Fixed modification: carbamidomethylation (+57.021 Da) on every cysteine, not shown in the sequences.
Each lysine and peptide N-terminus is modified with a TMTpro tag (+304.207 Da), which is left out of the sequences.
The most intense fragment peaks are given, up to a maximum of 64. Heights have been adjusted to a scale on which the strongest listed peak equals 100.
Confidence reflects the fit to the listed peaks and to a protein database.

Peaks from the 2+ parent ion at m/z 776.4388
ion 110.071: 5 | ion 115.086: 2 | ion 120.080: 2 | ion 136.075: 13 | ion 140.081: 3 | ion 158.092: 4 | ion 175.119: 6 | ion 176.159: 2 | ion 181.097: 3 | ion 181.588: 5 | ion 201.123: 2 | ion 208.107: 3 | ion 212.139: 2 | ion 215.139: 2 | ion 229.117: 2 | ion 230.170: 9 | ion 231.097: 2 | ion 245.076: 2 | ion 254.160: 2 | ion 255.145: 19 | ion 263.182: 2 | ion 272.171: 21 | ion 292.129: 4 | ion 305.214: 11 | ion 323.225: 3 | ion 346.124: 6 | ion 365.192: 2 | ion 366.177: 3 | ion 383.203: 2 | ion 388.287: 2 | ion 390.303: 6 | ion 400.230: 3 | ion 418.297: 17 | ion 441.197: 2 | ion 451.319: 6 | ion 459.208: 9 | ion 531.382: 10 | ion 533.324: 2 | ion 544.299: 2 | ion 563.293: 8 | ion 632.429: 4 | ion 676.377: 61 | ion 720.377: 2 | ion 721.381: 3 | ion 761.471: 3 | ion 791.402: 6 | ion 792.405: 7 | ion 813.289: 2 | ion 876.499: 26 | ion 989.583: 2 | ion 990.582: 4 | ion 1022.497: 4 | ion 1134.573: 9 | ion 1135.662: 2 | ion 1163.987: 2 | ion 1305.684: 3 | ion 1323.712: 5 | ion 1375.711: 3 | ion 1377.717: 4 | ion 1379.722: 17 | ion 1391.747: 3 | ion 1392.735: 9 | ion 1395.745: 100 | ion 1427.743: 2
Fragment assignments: 175.12 is y1, 272.17 is y2, 400.23 is y3, 563.29 is y4, 676.38 is y5, 791.40 is y6, 1134.57 is y9, 418.30 is b1, 531.38 is b2, 632.43 is b3, 761.47 is b4, 876.50 is b5, 989.58 is b6, 158.09 is y1-NH3, 254.16 is y2-H2O, 255.15 is y2-NH3, 383.20 is y3-NH3, 390.30 is a1, 201.12 is int. DI-CO, 215.14 is int. LT, 229.12 is int. DI, 231.10 is int. TE, 245.08 is int. ED, 292.13 is int. YQ, 346.12 is int. TED, 459.21 is int. LTED, 136.08 is imm(Y), 305.21 is whole tag
Proposed sequence: LLTEDIYQPR
Probability: 0.99
Not ruled out: none
Modified residues: only the fixed ones; Elemental formula: C64[13C]7H115N15[15N]2O21; Explained intensity: 54%; Backbone bonds with an ion: 9 of 9; Protein match: Alpha-2-macroglobulin (A2M, Q7SIH1)

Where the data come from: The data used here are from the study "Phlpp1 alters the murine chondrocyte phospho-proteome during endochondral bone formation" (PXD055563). The sample was sourced from Mus musculus. Sample conditions: material: chondrocytes; extract: total protein (unenriched); fraction: 05. The proteins underwent trypsin digestion. The mass spectrometer was Orbitrap Fusion Lumos.